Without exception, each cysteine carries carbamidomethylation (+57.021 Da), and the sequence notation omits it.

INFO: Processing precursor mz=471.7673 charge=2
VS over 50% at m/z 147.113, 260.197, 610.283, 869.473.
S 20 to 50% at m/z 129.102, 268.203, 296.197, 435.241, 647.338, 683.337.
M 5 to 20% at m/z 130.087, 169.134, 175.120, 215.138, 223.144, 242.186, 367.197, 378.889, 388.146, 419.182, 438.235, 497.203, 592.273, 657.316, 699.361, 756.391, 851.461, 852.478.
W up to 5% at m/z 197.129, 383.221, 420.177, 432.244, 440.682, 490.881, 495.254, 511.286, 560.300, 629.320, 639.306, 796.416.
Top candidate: KYYLDLK, probability 0.60
Precursor neutral mass: 941.520 Da
Assigned peaks: 147.113 = y1, 260.197 = y2, 683.337 = b5, 796.416 = b6, 129.102 = y1-H2O, 130.087 = y1-NH3, 242.186 = y2-H2O

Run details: The proteins were cleaved with trypsin. How were the spectra acquired? On LTQ Orbitrap Elite, using HCD.